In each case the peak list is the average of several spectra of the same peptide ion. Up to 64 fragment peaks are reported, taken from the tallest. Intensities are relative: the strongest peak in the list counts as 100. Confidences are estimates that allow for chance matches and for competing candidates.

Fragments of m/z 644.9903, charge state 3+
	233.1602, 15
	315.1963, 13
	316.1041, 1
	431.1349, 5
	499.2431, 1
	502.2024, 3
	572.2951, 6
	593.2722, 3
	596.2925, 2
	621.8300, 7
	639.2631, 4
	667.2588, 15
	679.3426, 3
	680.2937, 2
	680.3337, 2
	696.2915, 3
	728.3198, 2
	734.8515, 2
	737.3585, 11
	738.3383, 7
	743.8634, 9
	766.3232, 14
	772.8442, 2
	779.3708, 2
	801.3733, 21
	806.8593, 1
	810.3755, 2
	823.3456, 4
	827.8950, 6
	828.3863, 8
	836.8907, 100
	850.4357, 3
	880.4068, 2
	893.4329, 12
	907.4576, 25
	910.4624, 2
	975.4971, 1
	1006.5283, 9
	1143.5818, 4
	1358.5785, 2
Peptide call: FIADEDVHVGIGNNHPAK 99%
Modifications: none
Elemental formula: C85H129N25O27
Share of listed intensity explained: 78%
Order taken from the database: N13-H15, P16-K18
Explained peaks: 315.1963 -> y3 | 680.3337 -> y6 | 737.3585 -> y7 | 850.4357 -> y8 | 907.4576 -> y9 | 1006.5283 -> y10 | 1143.5818 -> y11 | 572.2951 -> y11²⁺ | 621.8300 -> y12²⁺ | 679.3426 -> y13²⁺ | 743.8634 -> y14²⁺ | 801.3733 -> y15²⁺ | 836.8907 -> y16²⁺ | 893.4329 -> y17²⁺ | 734.8515 -> y14-H2O²⁺ | 827.8950 -> y16-H2O²⁺ | 828.3863 -> y16-NH3²⁺ | 233.1602 -> a2 | 316.1041 -> internal ADE | 431.1349 -> internal ADED

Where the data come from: Sample source (organism): Zea mays. Fragmented using CID.